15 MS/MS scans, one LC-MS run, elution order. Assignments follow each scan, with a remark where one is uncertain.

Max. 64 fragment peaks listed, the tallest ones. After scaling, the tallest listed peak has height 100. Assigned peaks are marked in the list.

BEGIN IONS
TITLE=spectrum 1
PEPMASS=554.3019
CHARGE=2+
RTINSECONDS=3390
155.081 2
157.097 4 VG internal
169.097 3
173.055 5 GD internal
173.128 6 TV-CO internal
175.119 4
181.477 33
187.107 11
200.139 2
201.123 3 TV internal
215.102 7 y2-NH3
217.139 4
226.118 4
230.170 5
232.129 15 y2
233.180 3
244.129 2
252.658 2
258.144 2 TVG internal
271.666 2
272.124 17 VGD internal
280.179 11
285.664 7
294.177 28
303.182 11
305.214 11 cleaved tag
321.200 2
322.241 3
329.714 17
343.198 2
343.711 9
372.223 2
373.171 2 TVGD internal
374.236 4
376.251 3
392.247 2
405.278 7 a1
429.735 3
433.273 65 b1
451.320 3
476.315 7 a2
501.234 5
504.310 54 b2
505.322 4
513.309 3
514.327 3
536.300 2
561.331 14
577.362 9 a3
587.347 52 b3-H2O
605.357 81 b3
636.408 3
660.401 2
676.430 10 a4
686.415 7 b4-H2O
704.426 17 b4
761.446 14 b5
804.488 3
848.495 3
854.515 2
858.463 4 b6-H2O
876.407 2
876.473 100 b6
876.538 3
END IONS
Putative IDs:
1. (tmtpro)-QATVGDVN - firm, 99%
Cleavages seen: 6 of 7; Protein's organism: Mus musculus; Order not fixed by the main ion series: V7-N8

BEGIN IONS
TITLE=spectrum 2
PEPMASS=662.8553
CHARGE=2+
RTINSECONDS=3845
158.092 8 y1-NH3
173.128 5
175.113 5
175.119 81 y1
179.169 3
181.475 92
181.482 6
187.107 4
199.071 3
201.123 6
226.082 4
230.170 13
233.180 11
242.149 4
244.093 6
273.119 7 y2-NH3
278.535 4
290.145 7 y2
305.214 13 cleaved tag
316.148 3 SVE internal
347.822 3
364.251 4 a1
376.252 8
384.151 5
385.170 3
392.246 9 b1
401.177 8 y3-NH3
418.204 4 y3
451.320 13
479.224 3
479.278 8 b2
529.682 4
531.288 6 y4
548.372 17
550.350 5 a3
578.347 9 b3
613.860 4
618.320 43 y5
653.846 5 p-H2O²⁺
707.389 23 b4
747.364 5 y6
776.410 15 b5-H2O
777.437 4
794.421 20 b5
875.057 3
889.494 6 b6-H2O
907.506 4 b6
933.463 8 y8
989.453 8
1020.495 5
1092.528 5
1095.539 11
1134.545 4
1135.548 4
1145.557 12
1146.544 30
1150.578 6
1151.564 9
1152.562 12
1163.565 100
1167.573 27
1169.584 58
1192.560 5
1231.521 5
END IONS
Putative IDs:
1. (tmtpro)-SSVESLQN(deam)R - firm, 99%
Cleavages seen: 8 of 8; Order not fixed by the main ion series: none

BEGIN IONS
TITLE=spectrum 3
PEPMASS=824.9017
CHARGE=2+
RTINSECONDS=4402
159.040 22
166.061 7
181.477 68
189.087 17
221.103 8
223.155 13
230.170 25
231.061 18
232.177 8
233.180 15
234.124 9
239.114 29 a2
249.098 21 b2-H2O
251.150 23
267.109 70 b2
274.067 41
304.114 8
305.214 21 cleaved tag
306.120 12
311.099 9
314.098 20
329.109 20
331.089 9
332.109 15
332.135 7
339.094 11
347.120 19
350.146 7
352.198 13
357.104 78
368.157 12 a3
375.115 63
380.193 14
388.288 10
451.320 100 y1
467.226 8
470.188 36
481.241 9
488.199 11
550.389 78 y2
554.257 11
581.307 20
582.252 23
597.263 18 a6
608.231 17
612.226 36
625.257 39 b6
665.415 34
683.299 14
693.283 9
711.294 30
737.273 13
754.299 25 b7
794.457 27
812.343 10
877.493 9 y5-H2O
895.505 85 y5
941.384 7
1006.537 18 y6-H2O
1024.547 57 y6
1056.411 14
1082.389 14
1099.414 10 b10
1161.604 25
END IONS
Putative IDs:
1. HEETAGEESEVK(tmtpro) - tentative, 50%

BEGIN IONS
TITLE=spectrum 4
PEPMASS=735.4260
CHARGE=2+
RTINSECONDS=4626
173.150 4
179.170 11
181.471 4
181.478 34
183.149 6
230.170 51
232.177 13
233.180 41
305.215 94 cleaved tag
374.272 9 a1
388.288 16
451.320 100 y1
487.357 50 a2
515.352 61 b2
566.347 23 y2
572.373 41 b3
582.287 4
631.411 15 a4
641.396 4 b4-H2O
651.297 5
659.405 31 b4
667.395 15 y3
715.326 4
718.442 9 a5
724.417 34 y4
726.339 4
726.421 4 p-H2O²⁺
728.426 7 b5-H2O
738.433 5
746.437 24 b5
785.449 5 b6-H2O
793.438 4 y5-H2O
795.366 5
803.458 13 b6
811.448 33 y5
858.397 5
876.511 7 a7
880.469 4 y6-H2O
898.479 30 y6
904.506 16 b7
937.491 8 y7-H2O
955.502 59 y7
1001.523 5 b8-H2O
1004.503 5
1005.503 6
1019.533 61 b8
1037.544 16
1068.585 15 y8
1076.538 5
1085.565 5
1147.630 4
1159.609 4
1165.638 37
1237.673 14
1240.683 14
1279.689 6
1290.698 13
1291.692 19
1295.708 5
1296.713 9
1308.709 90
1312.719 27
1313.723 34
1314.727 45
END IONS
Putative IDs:
1. (tmtpro)-PLGSSGTDK(tmtpro) - firm, 99%
Cleavages seen: 8 of 8; Order not fixed by the main ion series: none

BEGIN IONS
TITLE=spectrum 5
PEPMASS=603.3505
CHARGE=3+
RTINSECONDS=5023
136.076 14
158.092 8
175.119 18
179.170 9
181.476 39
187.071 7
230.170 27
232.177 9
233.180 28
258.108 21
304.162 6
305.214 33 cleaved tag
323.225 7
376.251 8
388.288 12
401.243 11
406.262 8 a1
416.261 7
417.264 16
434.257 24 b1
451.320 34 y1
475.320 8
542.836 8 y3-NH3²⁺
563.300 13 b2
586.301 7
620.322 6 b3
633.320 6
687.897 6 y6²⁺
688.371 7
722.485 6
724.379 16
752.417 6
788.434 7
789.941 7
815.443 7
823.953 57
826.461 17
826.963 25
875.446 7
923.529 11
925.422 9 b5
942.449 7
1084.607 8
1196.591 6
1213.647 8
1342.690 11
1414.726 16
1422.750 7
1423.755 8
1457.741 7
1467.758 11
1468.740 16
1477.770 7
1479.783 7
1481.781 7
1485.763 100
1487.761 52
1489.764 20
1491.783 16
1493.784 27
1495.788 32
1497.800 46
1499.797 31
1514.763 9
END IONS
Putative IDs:
1. (tmtpro)-EEGSW(diox)K(tmtpro)K(tmtpro) - tentative, 40%

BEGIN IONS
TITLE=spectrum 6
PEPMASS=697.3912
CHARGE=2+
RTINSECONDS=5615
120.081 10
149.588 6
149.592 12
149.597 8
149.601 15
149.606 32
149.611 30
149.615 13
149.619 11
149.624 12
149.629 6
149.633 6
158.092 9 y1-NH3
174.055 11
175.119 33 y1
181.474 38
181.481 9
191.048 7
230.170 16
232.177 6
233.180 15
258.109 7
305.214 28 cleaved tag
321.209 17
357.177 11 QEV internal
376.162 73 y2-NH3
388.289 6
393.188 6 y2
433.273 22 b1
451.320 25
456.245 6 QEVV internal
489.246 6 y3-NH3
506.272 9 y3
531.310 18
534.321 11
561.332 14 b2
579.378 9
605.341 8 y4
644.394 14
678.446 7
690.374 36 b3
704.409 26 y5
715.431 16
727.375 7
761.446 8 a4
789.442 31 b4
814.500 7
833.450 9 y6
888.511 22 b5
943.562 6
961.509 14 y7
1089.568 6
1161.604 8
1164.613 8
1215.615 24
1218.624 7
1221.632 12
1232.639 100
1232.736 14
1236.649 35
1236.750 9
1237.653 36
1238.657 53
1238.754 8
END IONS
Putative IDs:
1. (tmtpro)-QQEVVLW(diox)R - good, 90%
Cleavages seen: 7 of 7; Order not fixed by the main ion series: none

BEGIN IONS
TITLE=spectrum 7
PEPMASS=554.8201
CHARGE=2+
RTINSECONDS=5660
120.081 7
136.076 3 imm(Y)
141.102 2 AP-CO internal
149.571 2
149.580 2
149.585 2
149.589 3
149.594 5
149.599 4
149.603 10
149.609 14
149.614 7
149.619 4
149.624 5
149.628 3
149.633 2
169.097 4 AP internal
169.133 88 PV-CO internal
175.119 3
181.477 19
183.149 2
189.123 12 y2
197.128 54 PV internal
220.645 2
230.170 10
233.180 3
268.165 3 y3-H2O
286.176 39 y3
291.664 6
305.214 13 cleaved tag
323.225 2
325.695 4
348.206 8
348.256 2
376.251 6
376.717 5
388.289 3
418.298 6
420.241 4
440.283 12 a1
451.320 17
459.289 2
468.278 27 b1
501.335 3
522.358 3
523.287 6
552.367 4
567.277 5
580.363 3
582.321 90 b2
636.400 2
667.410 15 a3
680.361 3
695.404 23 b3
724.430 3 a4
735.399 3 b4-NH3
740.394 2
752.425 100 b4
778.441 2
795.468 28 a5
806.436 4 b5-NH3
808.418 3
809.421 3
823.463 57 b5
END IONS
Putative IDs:
1. (tmtpro)-YNLGAPVA - firm, 99%
Cleavages seen: 6 of 7; Protein's organism: Mus musculus; Order not fixed by the main ion series: V7-A8

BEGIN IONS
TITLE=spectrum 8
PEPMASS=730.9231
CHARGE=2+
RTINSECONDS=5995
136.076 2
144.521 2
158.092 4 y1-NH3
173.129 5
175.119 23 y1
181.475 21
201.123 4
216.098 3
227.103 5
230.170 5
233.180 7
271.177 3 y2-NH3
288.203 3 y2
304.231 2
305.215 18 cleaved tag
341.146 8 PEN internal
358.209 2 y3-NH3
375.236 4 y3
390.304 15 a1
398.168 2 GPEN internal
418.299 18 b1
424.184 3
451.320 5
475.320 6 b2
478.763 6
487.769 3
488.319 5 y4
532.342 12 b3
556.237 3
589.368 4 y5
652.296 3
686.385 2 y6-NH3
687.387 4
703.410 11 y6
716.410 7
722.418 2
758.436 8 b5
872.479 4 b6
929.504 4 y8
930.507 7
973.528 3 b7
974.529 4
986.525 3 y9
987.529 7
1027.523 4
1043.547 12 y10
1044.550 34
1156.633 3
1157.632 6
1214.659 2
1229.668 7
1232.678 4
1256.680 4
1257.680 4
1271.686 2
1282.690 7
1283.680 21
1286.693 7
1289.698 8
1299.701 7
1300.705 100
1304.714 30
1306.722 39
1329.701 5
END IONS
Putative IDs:
1. (tmtpro)-IGGPENTLSLR - firm, 99%
Cleavages seen: 9 of 10; Protein's organism: Mus musculus; Order not fixed by the main ion series: P4-E5

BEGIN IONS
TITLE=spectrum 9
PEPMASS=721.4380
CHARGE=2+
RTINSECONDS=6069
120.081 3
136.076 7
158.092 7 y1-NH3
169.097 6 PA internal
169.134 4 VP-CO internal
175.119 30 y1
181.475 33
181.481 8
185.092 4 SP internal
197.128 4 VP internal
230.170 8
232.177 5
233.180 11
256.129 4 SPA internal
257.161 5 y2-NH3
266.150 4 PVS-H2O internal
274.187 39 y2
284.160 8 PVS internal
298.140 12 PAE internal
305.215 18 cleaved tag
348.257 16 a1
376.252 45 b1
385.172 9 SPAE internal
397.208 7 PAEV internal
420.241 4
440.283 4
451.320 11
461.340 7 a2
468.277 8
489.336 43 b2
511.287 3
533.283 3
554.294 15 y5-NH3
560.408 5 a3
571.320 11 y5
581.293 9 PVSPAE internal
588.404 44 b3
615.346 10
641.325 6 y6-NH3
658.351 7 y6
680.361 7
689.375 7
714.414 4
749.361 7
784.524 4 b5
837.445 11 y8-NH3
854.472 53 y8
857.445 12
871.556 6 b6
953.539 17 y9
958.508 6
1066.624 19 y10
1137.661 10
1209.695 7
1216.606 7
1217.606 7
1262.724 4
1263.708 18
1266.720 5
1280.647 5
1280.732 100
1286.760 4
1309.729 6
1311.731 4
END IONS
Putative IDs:
1. (tmtpro)-AIVPVSPAEVR - firm, 99%
Cleavages seen: 7 of 10; Order not fixed by the main ion series: P4-V5, P7-E9

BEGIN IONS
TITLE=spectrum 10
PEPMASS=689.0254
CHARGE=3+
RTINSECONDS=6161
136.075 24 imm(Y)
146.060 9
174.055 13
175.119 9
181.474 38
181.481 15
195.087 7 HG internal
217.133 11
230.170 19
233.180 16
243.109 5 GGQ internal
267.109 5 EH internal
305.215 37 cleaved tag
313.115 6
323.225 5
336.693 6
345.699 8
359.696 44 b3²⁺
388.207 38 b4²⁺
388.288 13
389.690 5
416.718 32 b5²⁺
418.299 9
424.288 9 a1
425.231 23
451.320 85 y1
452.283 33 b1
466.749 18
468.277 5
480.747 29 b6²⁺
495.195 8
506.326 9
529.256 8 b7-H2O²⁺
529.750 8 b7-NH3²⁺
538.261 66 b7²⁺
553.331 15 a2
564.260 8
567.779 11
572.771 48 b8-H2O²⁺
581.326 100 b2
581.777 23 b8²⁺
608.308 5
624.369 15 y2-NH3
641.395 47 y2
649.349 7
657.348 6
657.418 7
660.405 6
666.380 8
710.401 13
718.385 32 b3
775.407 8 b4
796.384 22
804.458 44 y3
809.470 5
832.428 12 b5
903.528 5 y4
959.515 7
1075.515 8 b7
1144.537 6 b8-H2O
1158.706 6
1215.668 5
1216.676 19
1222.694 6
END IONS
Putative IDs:
1. (tmtpro)-FEHGGQDSVYW(kyn)K(tmtpro) - good, 90%
Cleavages seen: 11 of 11; Order not fixed by the main ion series: none

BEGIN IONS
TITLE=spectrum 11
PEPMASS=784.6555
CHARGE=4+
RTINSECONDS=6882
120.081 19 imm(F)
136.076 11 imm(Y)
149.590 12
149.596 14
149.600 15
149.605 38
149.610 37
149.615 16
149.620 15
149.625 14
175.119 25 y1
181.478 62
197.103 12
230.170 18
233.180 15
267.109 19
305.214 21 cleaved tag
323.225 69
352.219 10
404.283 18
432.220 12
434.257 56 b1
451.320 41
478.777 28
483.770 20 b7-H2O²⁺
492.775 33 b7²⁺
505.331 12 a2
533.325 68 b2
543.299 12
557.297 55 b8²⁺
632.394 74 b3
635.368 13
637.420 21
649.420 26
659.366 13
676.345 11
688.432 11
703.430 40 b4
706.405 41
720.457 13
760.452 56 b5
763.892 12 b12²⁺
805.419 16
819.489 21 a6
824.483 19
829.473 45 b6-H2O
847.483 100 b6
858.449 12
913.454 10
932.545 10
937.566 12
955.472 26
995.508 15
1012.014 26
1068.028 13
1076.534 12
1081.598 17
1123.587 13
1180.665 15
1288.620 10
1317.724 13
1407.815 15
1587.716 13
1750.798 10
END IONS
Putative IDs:
1. (tmtpro)-EVVAGSHELGQDYEHVTMLQERFR as its M+1 isotope - good, 85%
Cleavages seen: 10 of 23; Order not fixed by the main ion series: L9-D12, Y13-F23

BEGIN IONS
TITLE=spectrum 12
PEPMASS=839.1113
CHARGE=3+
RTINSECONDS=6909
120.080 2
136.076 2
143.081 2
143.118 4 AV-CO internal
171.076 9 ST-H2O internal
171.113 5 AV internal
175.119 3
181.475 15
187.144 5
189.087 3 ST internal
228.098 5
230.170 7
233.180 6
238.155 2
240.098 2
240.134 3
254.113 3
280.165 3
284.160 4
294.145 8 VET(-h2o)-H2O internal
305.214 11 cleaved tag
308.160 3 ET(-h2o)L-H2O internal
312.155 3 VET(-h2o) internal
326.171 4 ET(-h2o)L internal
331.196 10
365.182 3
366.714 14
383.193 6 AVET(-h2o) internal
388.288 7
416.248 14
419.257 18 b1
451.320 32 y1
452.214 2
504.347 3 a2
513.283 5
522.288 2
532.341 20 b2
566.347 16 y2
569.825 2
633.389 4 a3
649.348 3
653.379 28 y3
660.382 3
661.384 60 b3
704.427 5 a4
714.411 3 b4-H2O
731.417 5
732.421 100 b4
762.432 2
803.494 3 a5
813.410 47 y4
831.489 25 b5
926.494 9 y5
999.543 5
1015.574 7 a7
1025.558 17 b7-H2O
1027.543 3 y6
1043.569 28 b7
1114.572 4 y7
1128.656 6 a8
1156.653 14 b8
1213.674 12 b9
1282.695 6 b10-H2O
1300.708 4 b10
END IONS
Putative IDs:
1. (tmtpro)-NLEAVET(-h2o)LGSTSTIC(cam)SDK(tmtpro) - fair, 65%
2. (tmtpro)-NLEAVE(-h2o)TLGSTSTIC(cam)SDK(tmtpro) - speculative, 25%

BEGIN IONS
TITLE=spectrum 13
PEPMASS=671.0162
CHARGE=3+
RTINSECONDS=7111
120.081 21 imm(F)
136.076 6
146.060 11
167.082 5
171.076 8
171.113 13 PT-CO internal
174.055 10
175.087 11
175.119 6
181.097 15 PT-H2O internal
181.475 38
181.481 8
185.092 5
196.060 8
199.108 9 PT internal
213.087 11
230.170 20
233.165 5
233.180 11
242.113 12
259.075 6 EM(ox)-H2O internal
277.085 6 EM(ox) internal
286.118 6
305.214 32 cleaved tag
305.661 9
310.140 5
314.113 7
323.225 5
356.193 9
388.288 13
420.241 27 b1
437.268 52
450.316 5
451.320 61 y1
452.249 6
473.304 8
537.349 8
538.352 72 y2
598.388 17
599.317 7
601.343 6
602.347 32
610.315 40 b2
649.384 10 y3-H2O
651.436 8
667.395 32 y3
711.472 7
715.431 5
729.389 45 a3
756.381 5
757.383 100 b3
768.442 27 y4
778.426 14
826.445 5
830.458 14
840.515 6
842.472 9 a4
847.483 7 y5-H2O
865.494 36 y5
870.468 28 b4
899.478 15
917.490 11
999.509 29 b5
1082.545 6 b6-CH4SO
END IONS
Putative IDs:
1. (tmtpro)-DW(kyn)FIEM(ox)PTESK(tmtpro) - good, 90%
Cleavages seen: 10 of 10; Protein's organism: Mus musculus; Order not fixed by the main ion series: none

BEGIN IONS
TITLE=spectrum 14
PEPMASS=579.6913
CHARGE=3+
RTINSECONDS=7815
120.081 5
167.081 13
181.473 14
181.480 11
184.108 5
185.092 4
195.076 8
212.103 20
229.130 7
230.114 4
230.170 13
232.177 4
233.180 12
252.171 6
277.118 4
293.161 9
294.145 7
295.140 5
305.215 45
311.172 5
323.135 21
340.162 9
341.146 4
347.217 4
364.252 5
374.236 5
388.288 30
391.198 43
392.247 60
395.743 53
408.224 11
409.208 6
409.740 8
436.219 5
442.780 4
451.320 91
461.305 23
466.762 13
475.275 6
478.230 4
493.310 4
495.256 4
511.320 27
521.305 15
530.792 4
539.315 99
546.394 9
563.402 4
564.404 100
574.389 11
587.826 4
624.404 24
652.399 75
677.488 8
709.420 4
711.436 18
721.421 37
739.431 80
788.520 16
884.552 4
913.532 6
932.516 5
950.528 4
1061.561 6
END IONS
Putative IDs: no confident match

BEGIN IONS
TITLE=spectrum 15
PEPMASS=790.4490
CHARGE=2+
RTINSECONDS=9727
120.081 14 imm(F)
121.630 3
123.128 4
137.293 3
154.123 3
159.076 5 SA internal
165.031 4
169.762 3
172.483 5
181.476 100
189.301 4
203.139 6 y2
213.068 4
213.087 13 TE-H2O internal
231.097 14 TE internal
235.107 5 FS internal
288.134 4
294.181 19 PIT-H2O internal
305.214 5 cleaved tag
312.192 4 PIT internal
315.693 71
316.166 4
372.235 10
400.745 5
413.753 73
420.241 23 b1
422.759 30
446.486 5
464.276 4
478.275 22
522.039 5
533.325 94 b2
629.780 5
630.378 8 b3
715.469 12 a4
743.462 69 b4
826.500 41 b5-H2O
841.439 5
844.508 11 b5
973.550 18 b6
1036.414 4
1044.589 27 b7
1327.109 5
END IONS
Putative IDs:
1. (tmtpro)-DLPITEAVFSAL - firm, 99%
Cleavages seen: 8 of 11; Protein's organism: Mus musculus; Order not fixed by the main ion series: V8-S10, A11-L12

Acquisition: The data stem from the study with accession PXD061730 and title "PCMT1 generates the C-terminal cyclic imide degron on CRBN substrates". The study covers Homo sapiens and Mus musculus. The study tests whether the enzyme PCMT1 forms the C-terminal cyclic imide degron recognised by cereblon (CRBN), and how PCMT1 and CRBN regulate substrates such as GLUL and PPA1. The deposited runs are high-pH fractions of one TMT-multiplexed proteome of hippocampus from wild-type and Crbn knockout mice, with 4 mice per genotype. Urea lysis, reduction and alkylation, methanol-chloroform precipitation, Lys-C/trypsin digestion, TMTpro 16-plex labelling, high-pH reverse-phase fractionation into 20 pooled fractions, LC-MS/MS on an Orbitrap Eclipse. Sample details: run type: fraction series; material: hippocampus; tmt channels: wild type and Crbn knockout mice (4 each); fraction: 10. Enzyme used for proteolysis: trypsin. Acquisition: HCD on Orbitrap Eclipse.